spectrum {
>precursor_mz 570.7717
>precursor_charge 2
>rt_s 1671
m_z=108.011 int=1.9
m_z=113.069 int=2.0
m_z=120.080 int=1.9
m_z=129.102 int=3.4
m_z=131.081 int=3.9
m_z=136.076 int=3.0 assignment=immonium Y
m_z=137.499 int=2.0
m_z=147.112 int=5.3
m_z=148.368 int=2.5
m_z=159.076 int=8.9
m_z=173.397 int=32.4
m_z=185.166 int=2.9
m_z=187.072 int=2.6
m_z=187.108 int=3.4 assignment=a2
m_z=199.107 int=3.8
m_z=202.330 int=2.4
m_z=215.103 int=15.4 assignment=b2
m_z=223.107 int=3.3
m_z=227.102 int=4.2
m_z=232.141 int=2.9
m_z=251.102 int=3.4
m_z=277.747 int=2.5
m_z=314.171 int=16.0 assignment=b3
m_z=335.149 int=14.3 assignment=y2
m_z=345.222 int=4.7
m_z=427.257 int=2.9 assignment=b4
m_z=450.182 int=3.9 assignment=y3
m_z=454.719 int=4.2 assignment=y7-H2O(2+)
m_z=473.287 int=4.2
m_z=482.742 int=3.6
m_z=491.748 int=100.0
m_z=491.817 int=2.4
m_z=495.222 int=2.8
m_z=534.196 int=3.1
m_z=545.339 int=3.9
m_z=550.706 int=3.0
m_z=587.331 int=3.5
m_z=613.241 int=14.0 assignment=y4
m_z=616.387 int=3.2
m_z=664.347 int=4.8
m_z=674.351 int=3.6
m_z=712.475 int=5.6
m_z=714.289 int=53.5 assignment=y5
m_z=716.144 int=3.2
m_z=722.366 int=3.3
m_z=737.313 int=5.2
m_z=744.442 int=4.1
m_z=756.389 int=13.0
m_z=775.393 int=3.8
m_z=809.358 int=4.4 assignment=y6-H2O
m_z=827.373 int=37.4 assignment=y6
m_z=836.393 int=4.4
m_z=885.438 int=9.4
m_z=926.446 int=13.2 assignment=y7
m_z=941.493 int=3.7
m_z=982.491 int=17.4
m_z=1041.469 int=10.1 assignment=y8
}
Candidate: VDVLTYDC[Carbamidomethyl]R
ID confidence: secure
Formula: C48H77N13O17S
Precursor error: +0.6 ppm
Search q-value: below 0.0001
Protein: Putative adenylyltransferase/sulfurtransferase MoeZ (moeZ, A0A0D8FYZ0)
Location: 218-226
Neutral mass: 1139.529 Da
Peptide ends: one end was not made by the enzyme
Stretches of unproven order: C8-R9

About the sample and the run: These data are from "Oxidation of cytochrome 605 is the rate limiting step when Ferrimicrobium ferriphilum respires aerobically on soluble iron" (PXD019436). This one is from Ferrimicrobium acidiphilum DSM 19497. The digesting enzyme was trypsin. Precursors were fragmented using HCD; instrument: Orbitrap Fusion.